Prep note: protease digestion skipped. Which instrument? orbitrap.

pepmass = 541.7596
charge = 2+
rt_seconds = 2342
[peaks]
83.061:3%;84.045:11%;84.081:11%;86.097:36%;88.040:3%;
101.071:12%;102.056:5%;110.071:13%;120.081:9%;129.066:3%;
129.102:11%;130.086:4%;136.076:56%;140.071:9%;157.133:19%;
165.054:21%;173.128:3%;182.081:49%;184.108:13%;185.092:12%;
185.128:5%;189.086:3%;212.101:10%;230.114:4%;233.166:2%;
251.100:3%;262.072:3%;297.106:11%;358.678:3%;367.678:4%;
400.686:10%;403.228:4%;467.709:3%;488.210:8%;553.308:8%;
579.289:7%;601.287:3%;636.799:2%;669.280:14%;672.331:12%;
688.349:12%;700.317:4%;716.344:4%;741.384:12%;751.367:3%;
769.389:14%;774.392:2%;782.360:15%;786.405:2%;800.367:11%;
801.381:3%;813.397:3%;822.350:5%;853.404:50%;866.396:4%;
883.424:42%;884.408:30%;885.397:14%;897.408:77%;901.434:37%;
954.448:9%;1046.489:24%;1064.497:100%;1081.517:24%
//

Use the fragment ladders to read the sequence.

The 2+ precursor at m/z 541.7596 corresponds to a neutral mass of 1081.505 Da.

Stepping through the y ions from the C-terminus, beginning from water plus a proton (19.018):
y1 182.081: +163.063 = Y
y2 297.106: +115.025 = D
y? 669.280: +372.174 = possibly W + W
y? 782.360: +113.080 = L/I
y? 853.404: +71.044 = A
y? 954.448: +101.044 = T
From: last y ion; to: whole peptide (MH+); difference: 128.06 = Q

From the N-terminus, the b series, with one proton (1.007) as its origin:
b2 230.114: +229.107 = possibly Q + T (order not shown)
b? 786.405: +556.291 = a stretch that the mass alone does not identify
b? 901.434: +115.029 = D
Difference between MH+ less water and the last b ion: 163.07 = Y

So far the sequence reads QTAL{372.174}DY, with masses in place of the unread parts. I and L are not distinguished.

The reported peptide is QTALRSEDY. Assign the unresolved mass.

The gap of 372.174 is RSE, calculated 372.176.
Calculated mass 1081.504 Da; observed 1081.505 Da.

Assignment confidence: 99%
Assignments:
84.045: immonium E-H2O
86.097: immonium L/I
88.040: immonium D
101.071: a1
102.056: immonium E
136.076: immonium Y
157.133: int AL-CO
182.081: y1
185.128: int AL
212.101: b2-H2O
230.114: b2
297.106: y2
488.210: int RSED
553.308: b5-NH3
669.280: y5
769.389: b7-NH3
782.360: y6
786.405: b7
853.404: y7
883.424: b8-H2O
884.408: b8-NH3
901.434: b8
954.448: y8